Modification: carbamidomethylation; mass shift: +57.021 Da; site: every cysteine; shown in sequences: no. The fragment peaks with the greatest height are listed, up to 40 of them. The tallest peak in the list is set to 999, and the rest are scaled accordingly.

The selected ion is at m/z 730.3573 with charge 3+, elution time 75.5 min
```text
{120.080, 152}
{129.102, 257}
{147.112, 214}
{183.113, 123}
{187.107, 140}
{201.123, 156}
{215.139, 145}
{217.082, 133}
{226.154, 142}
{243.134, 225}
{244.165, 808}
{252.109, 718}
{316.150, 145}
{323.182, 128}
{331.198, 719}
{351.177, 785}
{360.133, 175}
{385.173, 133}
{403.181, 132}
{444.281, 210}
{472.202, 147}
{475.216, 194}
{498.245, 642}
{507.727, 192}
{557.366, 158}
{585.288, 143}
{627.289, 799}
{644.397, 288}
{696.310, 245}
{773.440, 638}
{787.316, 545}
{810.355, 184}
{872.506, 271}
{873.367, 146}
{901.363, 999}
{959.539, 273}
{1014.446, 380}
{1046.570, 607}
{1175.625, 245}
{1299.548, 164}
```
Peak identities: [(147.112, "y1 +K"), (244.165, "y2 +P"), (331.198, "y3 +S"), (444.281, "y4 +I"), (557.366, "y5 +I"), (644.397, "y6 +S"), (773.440, "y7 +E"), (872.506, "y8 +V"), (959.539, "y9 +S"), (1046.570, "y10 +S"), (1175.625, "y11 +E"), (252.109, "b2 +(+43.01)-AH"), (351.177, "b3 +V"), (498.245, "b4 +F"), (627.289, "b5 +E"), (787.316, "b6 +C"), (901.363, "b7 +N"), (1014.446, "b8 +L"), (507.727, "b8²⁺"), (129.102, "y1-H2O"), (226.154, "y2-H2O"), (1299.548, "b11-H2O"), (323.182, "a3"), (873.367, "a7"), (183.113, "internal-SI-H2O"), (187.107, "internal-SV"), (201.123, "internal-SI"), (215.139, "internal-LE-CO"), (217.082, "internal-ES"), (243.134, "internal-LE"), (316.150, "internal-SVE"), (403.181, "internal-ESSV"), (120.080, "imm(F)")]
Candidate: (+43.01)-AHVFECNLESSVESIISPK
Match confidence: 0.99
Chemical formula: C94H149N25O33S | Error: +1.4 ppm | Bond coverage: 17 of 18 | From protein: Double-strand-break repair protein rad21 homolog (RAD21, O60216) | Position in protein: 30-48 | Observed mass: 2188.050 Da | Stretches of unproven order: A1-H2

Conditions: The origin of the sample is Homo sapiens. Digestion enzyme: trypsin. Frag. method: HCD.